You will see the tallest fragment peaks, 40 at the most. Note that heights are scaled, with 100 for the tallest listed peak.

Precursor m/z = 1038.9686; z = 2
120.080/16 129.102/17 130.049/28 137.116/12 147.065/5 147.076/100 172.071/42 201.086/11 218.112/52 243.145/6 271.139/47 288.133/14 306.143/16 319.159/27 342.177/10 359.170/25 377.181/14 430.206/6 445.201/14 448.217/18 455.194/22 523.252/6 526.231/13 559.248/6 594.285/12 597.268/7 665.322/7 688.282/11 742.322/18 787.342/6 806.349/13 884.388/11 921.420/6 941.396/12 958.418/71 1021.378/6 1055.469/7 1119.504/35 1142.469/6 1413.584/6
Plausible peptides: {"GNVAGDSKNDPPMEAAGFTAQ": 0.99}
Molecular formula: C86H133N25O33S | Calculated mass: 2075.9218 Da | Precursor error: +0.4 ppm | Explained intensity: 84% | Cleavages seen: 12 of 20 | Residues the ladder does not order: G1-N2, G5-D10, P12-E14
What each peak is:
120.080/16 [immonium F] 129.102/17 [unassigned] 130.049/28 [y1-NH3] 137.116/12 [unassigned] 147.065/5 [unassigned] 147.076/100 [y1] 172.071/42 [b2] 201.086/11 [y2-NH3] 218.112/52 [y2] 243.145/6 [a3] 271.139/47 [b3] 288.133/14 [internal-GFT-H2O] 306.143/16 [internal-GFT] 319.159/27 [y3] 342.177/10 [b4] 359.170/25 [unassigned] 377.181/14 [internal-AGFT] 430.206/6 [unassigned] 445.201/14 [internal-DSKN] 448.217/18 [y4-H2O] 455.194/22 [internal-PPME] 523.252/6 [y5] 526.231/13 [internal-PPMEA] 559.248/6 [unassigned] 594.285/12 [y6] 597.268/7 [internal-PPMEAA] 665.322/7 [y7] 688.282/11 [unassigned] 742.322/18 [b15 2+] 787.342/6 [unassigned] 806.349/13 [b17 2+] 884.388/11 [unassigned] 921.420/6 [unassigned] 941.396/12 [b10-NH3] 958.418/71 [b10] 1021.378/6 [unassigned] 1055.469/7 [b11] 1119.504/35 [y11] 1142.469/6 [unassigned] 1413.584/6 [unassigned]

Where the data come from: The biological material was derived from Homo sapiens. Fragmentation | HCD.